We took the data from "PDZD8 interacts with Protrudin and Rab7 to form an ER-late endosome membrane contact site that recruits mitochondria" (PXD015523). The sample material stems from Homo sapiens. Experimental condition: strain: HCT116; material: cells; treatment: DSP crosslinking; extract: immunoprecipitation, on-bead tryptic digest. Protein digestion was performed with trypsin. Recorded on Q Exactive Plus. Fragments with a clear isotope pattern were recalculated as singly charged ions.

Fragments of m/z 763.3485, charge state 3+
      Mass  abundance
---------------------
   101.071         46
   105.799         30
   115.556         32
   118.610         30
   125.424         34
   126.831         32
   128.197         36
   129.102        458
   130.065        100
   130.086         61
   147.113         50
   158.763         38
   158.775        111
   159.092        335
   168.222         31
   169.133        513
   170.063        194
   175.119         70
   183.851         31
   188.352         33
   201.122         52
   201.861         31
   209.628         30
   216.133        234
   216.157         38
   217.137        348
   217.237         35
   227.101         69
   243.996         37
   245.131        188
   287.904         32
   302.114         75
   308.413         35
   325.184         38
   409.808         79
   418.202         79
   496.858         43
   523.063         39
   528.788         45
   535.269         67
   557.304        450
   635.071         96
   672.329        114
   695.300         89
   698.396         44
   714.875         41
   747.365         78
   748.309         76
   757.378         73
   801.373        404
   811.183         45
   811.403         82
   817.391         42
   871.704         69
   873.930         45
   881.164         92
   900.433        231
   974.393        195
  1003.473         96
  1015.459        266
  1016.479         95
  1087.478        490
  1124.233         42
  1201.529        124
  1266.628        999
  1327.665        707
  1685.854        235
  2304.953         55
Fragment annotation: y1-18 = 129.102, y1-17 = 130.086, y1 = 147.113, immonium W = 159.092, b2 = 216.133, y6 = 557.304, y7 = 672.329, b7 = 748.309, y8 = 801.373, y9 = 900.433, b9 = 974.393, y10 = 1015.459, b10 = 1087.478, y11 = 1201.529
Leading candidate: SKPGC(+57.02)SMPEIWDVEDPANAGK
Probability correct: 99%
Also possible: -
Chemical formula: C97H150N26O34S2
Calculated mass: 2287.0249 Da
Share of listed intensity explained: 38%
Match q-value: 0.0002
Taxon: Homo sapiens
Neutral mass: 2287.024 Da